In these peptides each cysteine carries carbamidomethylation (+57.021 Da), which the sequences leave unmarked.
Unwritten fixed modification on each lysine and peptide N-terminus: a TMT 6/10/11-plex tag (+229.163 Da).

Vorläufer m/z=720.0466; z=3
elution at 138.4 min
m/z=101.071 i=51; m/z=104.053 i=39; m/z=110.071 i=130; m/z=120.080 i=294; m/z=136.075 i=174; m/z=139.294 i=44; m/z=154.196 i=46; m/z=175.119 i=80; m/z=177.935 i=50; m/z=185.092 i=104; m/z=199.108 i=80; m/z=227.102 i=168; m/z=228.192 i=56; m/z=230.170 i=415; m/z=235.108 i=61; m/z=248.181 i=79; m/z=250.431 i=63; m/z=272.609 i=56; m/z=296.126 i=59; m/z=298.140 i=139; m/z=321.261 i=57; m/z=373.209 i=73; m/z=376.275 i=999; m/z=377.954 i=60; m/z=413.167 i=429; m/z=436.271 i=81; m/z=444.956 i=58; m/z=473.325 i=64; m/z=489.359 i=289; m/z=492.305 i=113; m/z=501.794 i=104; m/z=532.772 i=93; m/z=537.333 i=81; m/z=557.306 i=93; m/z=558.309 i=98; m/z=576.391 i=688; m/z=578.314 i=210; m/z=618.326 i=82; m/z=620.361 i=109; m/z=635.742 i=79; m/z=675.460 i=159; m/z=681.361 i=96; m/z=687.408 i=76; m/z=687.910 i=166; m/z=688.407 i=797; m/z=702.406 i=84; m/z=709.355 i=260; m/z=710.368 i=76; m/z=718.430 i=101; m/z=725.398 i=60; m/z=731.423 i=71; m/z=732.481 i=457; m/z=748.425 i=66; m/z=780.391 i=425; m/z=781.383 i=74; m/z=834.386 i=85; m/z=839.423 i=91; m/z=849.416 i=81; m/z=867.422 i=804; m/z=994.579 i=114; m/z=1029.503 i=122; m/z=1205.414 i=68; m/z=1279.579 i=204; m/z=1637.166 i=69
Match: SFNMASPEADFGVSLK - 0.99
Mods: only the fixed ones | Chemical formula: C91[13C]8H154N20[15N]2O29S | Calculated mass: 2157.1182 Da | Matched intensity: 63% | Backbone bonds with an ion: 11 of 15 | Source protein: AHNAK nucleoprotein (AHNAK, A0ABI8ARF9) | Residues: 5468-5483 | Species: Felis catus | Observed mass: 2157.118 Da | Specificity: one end was not made by the enzyme
Peaks accounted for:
m/z 104.053: M immonium
m/z 120.080: F immonium
m/z 185.092: internal-SP
m/z 199.108: internal-PE-CO
m/z 227.102: internal-PE
m/z 230.170: cleaved tag
m/z 298.140: internal-PEA
m/z 376.275: y1
m/z 413.167: internal-PEAD
m/z 436.271: a2
m/z 489.359: y2
m/z 576.391: y3
m/z 578.314: b3
m/z 675.460: y4
m/z 681.361: y11-NH3^2+
m/z 709.355: b4
m/z 725.398: y12^2+
m/z 732.481: y5
m/z 780.391: b5
m/z 839.423: y14-NH3^2+
m/z 849.416: b6-H2O
m/z 867.422: b6
m/z 994.579: y7
m/z 1279.579: b10

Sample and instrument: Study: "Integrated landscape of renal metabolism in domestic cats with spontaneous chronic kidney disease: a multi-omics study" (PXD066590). Species: Felis catus. Sample details: material: kidney medulla. Proteolysis: trypsin. Analysis was carried out on Orbitrap Fusion Lumos.